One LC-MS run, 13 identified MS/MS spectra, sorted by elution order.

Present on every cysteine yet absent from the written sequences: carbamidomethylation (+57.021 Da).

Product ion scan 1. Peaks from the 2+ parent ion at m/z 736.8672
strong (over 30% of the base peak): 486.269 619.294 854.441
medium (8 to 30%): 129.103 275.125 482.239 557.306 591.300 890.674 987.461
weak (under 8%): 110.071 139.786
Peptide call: SKEHHPAEAPGGQK (confidence 90%)
Ion assignments:
- H immonium, 110.071
- y1-H2O, 129.103
- internal HH, 275.125
- b4, 482.239
- y5, 486.269
- y6, 557.306
- a5, 591.300
- b5, 619.294
- y9, 854.441
- b9, 987.461

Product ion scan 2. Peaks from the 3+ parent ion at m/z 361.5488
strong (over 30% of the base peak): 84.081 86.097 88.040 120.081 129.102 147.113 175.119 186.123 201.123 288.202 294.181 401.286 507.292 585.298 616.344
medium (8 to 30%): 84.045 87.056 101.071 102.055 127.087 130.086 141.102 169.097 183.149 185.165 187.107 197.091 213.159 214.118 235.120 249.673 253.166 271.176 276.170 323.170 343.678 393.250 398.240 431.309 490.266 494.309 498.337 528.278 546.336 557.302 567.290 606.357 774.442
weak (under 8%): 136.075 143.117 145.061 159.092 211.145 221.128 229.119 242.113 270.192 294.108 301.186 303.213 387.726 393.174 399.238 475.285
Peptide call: LREEGPIIR (confidence 99%)
Ion assignments:
- E-H2O immonium, 84.045
- L/I immonium, 86.097
- E immonium, 102.055
- b2-NH3++, 127.087
- y1, 175.119
- y4++, 249.673
- b2-NH3, 253.166
- b2, 270.192
- y2-NH3, 271.176
- y2, 288.202
- b3, 399.238
- y3, 401.286
- y4, 498.337
- b4, 528.278
- a5, 557.302
- b5-H2O, 567.290
- b5, 585.298

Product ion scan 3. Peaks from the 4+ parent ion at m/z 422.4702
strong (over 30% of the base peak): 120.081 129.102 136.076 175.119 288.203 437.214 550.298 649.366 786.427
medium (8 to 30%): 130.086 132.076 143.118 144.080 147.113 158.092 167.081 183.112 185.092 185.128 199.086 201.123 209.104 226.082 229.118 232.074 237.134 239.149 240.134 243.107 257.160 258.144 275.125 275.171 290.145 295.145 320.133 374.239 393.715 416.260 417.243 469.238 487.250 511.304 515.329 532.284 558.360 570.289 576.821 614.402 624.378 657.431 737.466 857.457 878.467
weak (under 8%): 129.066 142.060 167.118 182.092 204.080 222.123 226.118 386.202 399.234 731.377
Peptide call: KQETTNQAHVLFDR (confidence 99%)
Ion assignments:
- b2-H2O++, 120.081
- y1-NH3, 158.092
- y1, 175.119
- b3-NH3++, 185.092
- internal AH, 209.104
- internal HV, 237.134
- b2-H2O, 239.149
- b2-NH3, 240.134
- internal NQ, 243.107
- b2, 257.160
- y2, 290.145
- b3, 386.202
- y6++, 393.715
- y3, 437.214
- b4-H2O, 469.238
- b4, 487.250
- y4-H2O, 532.284
- y4, 550.298
- b5-H2O, 570.289
- y5, 649.366
- y6, 786.427
- y7, 857.457

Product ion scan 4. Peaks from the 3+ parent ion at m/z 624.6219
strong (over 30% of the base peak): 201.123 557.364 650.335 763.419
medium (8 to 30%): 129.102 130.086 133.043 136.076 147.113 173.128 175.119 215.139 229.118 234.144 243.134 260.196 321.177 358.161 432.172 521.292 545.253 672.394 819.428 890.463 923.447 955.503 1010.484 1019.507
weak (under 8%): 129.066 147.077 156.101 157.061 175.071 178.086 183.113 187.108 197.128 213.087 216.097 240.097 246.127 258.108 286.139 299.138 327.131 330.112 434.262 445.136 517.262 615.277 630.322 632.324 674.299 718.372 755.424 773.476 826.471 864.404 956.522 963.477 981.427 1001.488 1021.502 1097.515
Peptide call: SSQEIETSSCLESLSSK (confidence 99%)
Ion assignments:
- y1-H2O, 129.102
- y1-NH3, 130.086
- C(cam) immonium, 133.043
- a2, 147.077
- y1, 147.113
- b2-H2O, 157.061
- b2, 175.071
- y2, 234.144
- y3, 321.177
- b4, 432.172
- y4, 434.262
- a5, 517.262
- y5, 521.292
- b5, 545.253
- y6-H2O, 632.324
- y6, 650.335
- b6, 674.299
- y7, 763.419
- y8, 923.447
- y9, 1010.484
- y10, 1097.515

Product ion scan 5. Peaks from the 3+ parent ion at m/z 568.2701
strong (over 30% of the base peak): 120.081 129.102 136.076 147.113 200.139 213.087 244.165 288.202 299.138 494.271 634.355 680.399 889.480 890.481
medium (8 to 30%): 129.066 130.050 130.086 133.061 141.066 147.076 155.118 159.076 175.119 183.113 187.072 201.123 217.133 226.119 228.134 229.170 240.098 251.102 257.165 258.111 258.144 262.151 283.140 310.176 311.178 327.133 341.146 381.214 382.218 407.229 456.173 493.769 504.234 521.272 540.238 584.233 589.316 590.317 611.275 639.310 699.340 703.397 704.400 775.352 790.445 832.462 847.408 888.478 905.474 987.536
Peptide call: DSTHVVPQDISFDSR (confidence 90%)
Ion assignments:
- F immonium, 120.081
- y1, 175.119
- y2, 262.151
- b5, 540.238
- y5, 611.275
- b6, 639.310

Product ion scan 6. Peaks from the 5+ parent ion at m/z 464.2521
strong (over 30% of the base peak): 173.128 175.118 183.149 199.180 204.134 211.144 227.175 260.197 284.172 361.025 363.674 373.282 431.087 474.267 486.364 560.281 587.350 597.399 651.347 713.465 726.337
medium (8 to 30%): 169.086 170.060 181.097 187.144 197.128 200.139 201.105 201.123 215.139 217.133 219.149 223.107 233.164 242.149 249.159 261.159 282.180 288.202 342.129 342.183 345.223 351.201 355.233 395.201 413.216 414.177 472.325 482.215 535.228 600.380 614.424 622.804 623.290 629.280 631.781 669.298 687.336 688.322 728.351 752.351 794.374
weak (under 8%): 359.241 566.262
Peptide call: MPLATSTDHGHNLQTVQLLIK (confidence 90%)
Ion assignments:
- y3++, 187.144
- a2, 201.105
- y2, 260.197
- internal PLA, 282.180
- b3, 342.183
- internal QLL, 355.233
- y3, 373.282
- b4, 413.216
- y4, 486.364
- y5-NH3, 597.399
- y5, 614.424
- b12++, 631.781
- b13++, 688.322
- b14++, 752.351

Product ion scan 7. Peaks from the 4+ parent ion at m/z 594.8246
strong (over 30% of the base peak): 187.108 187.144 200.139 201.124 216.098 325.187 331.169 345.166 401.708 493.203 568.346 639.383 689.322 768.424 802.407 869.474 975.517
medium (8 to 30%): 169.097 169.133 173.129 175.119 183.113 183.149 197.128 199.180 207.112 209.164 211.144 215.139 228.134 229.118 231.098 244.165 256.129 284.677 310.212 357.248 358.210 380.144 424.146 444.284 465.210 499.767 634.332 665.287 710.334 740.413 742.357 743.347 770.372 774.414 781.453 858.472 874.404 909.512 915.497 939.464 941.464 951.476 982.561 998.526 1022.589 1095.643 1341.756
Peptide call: NLSQIENVHGYVLQSHISPLK (confidence 90%)
Ion assignments:
- a2, 200.139
- b2, 228.134
- y3, 357.248
- y4, 444.284
- y7, 781.453
- y8, 909.512
- y9, 1022.589
- y12, 1341.756

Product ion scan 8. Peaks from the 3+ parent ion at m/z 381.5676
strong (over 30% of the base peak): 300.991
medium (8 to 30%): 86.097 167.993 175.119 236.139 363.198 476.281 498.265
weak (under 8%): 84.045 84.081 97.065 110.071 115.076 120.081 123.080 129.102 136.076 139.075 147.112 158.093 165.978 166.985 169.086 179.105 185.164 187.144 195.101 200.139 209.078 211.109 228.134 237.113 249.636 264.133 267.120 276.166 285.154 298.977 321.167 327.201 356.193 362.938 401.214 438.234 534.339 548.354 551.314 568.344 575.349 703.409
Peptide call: IVNIGAVLSTR (confidence 99%)
Ion assignments:
- L/I immonium, 86.097
- y1-NH3, 158.093
- y1, 175.119
- a2, 185.164
- internal GAV, 228.134
- y2, 276.166
- internal NIG, 285.154
- b3, 327.201
- internal NIGA, 356.193
- y3, 363.198
- y4, 476.281
- b6-NH3, 551.314
- b6, 568.344
- y5, 575.349
- y7, 703.409

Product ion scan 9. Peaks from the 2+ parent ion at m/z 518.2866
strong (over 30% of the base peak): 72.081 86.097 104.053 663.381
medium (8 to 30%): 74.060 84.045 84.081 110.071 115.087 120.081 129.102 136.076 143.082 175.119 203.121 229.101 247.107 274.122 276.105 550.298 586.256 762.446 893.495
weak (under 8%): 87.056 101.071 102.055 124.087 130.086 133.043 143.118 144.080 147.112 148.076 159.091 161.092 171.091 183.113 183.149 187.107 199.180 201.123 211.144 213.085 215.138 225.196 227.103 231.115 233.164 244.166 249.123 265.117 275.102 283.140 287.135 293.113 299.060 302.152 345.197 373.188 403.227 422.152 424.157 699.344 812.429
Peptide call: AAMVLFLDR (confidence 99%)
Ion assignments:
- V immonium, 72.081
- L/I immonium, 86.097
- M immonium, 104.053
- a2, 115.087
- F immonium, 120.081
- b2, 143.082
- y1, 175.119
- internal MV-CO, 203.121
- internal MV, 231.115
- b3, 274.122
- internal AMV, 302.152
- a4, 345.197
- b4, 373.188
- y3, 403.227
- y4, 550.298
- y5, 663.381
- y6, 762.446
- y7, 893.495

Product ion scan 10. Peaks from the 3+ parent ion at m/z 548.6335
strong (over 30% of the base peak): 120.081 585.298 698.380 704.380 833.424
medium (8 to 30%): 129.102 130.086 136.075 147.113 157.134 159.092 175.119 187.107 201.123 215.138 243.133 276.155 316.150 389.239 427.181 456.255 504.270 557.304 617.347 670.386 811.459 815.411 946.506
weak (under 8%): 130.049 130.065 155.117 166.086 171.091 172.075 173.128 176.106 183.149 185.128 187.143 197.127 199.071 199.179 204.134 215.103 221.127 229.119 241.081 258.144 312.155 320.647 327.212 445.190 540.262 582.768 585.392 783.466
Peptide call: RAVEELLESLDLEK (confidence 99%)
Ion assignments:
- y1-H2O, 129.102
- y1-NH3, 130.086
- y1, 147.113
- internal SL-CO, 173.128
- internal SL, 201.123
- internal EL-CO, 215.138
- internal VE, 229.119
- internal EL, 243.133
- y2-H2O, 258.144
- y2, 276.155
- internal SLD, 316.150
- b3, 327.212
- y3, 389.239
- internal ESLD, 445.190
- b4, 456.255
- y4, 504.270
- a5, 557.304
- b5, 585.298
- y5, 617.347
- a6, 670.386
- b6, 698.380
- y6, 704.380
- a7, 783.466
- b7, 811.459
- y7-H2O, 815.411
- y7, 833.424
- y8, 946.506

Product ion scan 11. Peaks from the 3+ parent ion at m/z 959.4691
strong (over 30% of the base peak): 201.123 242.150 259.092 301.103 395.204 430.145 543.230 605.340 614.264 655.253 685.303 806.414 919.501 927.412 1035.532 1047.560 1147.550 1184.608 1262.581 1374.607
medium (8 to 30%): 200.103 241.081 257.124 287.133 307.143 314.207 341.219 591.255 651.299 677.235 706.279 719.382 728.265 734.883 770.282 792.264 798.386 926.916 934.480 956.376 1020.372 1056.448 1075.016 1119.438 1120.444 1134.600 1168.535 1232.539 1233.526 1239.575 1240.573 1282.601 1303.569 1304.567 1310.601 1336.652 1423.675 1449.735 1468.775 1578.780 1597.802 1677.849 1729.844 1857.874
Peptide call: SLLSAQQYQEMEGNLHQLSNPLGYR (confidence 99%)
Ion assignments:
- b2, 201.123
- internal SAQ, 287.133
- b3, 314.207
- y3, 395.204
- y5, 605.340
- y6, 719.382
- y13++, 734.883
- y7, 806.414
- y8, 919.501
- y9, 1047.560
- y18++, 1075.016
- y10, 1184.608
- b11-NH3, 1262.581
- y13, 1468.775
- y14, 1597.802
- y16, 1857.874

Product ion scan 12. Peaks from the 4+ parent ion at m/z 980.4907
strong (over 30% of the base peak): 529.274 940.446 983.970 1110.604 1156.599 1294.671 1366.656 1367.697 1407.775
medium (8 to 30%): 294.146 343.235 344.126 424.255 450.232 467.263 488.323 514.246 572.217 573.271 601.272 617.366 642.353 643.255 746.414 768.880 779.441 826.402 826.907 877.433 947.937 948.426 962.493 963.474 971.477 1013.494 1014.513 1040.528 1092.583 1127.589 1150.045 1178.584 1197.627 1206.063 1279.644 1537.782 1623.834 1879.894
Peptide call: SLGLALSHPFSPSLTDTDLSPMDGISTCGSKEEVTLR (confidence 90%)
Ion assignments:
- internal PMD, 344.126
- b5-H2O, 424.255
- y4, 488.323
- y5, 617.366
- y6, 746.414
- y14++, 768.880
- b8, 779.441
- y15++, 826.402
- y15++ isotope, 826.907
- y17++, 940.446
- y18++, 983.970
- b11-H2O, 1092.583
- b11, 1110.604
- y10, 1178.584
- y22++, 1206.063
- y11, 1279.644
- b13, 1294.671
- y12, 1366.656
- b14, 1407.775
- b16, 1623.834
- y17, 1879.894

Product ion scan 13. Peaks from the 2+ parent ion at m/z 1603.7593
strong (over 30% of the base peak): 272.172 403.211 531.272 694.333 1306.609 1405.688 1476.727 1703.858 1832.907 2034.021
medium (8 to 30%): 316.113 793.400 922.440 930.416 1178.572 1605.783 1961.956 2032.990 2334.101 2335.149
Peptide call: VAEDLESEGLMAEEVQAVQQQEVYGAMPR (confidence 99%)
Ion assignments:
- y2, 272.172
- internal AED, 316.113
- y3, 403.211
- y5, 531.272
- y6, 694.333
- y7, 793.400
- y8, 922.440
- b9, 930.416
- y10, 1178.572
- y11, 1306.609
- y12, 1405.688
- y13, 1476.727
- y15, 1703.858
- y16, 1832.907
- y17, 1961.956
- y18, 2032.990
- y21, 2334.101

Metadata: Taxon: Mus musculus. The study asks whether activated Gαo directly binds effector proteins in the brain. Gαo complexes were immunopurified from mouse brain lysates pretreated with GDP or GTPγS, with control IgG immunoprecipitations as negative controls, in triplicate, and analysed by LC-MS/MS to find proteins enriched with active Gαo. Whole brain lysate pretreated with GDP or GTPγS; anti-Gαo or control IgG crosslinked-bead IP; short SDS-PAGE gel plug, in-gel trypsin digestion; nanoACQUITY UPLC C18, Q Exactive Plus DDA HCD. Experimental condition: material: whole brain lysate immunoprecipitate; treatment: anti-Gαo IP, GTPγS; dose: 100 µM nucleotide; extract: gel plug in-gel tryptic digest. Proteins were digested with trypsin. Spectrometer: Q Exactive Plus.